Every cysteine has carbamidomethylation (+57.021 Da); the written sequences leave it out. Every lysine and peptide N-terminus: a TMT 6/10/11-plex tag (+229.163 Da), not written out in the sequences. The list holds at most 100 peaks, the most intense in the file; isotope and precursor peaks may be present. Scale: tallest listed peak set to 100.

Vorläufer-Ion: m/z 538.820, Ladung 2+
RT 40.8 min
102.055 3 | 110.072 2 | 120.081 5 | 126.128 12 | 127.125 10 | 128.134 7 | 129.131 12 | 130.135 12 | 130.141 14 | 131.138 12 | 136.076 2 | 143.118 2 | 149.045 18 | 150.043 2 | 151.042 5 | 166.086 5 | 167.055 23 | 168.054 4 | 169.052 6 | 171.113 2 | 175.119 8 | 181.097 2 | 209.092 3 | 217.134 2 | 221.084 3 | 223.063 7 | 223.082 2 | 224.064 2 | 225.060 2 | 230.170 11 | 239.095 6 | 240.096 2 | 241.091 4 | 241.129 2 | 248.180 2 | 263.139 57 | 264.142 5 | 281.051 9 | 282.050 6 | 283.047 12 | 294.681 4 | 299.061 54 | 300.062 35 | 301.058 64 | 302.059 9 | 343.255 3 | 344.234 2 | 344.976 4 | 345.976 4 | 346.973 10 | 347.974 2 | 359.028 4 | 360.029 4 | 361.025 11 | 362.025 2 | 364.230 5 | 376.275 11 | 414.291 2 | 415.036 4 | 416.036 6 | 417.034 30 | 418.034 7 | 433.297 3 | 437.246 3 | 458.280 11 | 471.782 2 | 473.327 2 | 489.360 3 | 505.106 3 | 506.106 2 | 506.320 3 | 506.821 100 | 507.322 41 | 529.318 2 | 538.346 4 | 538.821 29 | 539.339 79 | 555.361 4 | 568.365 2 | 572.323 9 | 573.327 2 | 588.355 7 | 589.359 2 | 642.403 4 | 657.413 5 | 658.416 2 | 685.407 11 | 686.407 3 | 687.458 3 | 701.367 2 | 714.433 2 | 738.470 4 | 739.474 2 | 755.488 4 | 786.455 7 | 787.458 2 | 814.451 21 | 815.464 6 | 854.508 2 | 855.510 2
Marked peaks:
175.12	y1
343.26	b1
458.28	b2
529.32	b3
642.40	b4
755.49	b5
555.36	y5-CH4SO
506.82	parent-CH4SO 2+
538.82	parent 2+
230.17	cleaved tag
126.13	tag reporter
127.13	tag reporter
128.13	tag reporter
129.13	tag reporter
130.14	tag reporter
130.14	tag reporter
131.14	tag reporter
507.32	parent-CH4SO 2+ isotope
Best candidate: LDALLM[Oxidation]R
Match confidence: 0.90
Monoisotopic mass: 1075.6263 Da; Bond coverage: 6 of 6; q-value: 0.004; Order not shown by the fragments: none

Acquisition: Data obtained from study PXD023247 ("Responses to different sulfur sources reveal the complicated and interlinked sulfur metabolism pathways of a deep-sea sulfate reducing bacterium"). Organism: Oceanidesulfovibrio marinus. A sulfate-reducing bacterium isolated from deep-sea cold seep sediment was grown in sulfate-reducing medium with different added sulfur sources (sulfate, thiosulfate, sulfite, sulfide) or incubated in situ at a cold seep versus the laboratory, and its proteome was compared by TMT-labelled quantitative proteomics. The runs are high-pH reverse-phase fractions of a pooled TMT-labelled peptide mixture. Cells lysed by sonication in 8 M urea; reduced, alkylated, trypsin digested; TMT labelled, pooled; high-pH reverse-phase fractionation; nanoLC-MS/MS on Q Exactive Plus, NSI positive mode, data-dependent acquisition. Sample conditions: run type: fraction series; strain: CS1; material: cells. The proteins were cleaved with trypsin. Instrument used: Q Exactive Plus. Fragmentation used: HCD.